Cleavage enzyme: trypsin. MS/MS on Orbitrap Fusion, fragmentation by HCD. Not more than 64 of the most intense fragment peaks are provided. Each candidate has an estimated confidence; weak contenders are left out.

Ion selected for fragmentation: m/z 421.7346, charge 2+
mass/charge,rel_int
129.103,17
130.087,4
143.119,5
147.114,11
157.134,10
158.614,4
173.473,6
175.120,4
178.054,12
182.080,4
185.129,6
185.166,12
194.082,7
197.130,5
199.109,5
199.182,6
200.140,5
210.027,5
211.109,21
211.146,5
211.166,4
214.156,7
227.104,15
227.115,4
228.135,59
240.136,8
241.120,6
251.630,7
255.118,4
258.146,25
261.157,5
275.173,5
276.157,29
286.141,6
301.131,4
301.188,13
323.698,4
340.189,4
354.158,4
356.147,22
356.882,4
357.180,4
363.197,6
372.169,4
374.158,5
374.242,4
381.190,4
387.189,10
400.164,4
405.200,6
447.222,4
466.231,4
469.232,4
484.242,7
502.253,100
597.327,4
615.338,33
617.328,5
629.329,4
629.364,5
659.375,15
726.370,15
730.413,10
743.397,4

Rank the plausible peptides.
VQIPEEK - 99%

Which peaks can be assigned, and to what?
{"147.114": "y1+", "276.157": "y2+", "405.200": "y3+", "502.253": "y4+", "251.630": "y4++", "615.338": "y5+", "743.397": "y6+", "228.135": "b2+", "129.103": "y1-H2O+", "130.087": "y1-NH3+", "258.146": "y2-H2O+", "387.189": "y3-H2O+", "484.242": "y4-H2O+", "597.327": "y5-H2O+", "726.370": "y6-NH3+", "363.197": "y6-H2O++", "211.109": "b2-NH3+", "200.140": "a2+", "199.109": "PE-CO internal", "211.146": "IP internal", "227.104": "PE internal", "340.189": "IPE internal", "356.147": "PEE internal", "469.232": "IPEE internal"}